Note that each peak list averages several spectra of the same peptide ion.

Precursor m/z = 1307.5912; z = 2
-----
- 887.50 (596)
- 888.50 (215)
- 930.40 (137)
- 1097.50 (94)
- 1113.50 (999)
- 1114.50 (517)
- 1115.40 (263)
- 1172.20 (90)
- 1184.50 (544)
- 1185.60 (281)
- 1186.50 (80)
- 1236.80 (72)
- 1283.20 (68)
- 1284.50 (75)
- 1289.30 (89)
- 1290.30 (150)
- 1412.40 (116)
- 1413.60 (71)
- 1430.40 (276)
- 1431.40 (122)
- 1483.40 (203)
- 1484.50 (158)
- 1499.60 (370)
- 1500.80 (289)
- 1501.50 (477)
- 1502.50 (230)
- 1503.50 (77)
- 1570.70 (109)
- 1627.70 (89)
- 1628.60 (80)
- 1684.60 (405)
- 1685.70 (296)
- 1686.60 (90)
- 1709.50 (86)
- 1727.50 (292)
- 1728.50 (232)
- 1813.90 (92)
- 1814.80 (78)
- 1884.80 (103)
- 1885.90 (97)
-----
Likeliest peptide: AAEQSQDAEGGAGEEAPEPAQTLTEK [fairly confident]
Modified residues: none
Elemental formula: C106H168N30O47
Backbone bonds with an ion: 10 of 25
Order not fixed by the main ion series: E3-D7, G13-E15, P17-E18, P19-K26
Marked peaks: y10+ 1113.50, y8+ 887.50, y11+ 1184.50, y10+ iso1 1114.50, b16+ 1501.50, y17+ 1684.60, y14+ 1499.60, y17+ iso1 1685.70, b18+ 1727.50, y11+ iso1 1185.60, b15+ 1430.40, b12+ 1115.40, b18+ iso1 1728.50, b16+ iso1 1502.50, y8+ iso1 888.50, b9+ 930.40, b15+ iso1 1431.40, b15-H2O+ 1412.40, y15+ 1570.70, y19+ 1884.80, y19+ iso1 1885.90, b12-H2O+ 1097.50, y18+ 1813.90, y23++ or b13+ 1172.20, y16+ 1627.70, y16+ iso1 1628.60, y18+ iso1 1814.80, b14-NH3+ 1284.50, y24++ 1236.80

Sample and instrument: The sample under study is from Rattus norvegicus. Note that fragmentation was by CID. Fragments were measured at unit resolution, so match them within 0.5 m/z.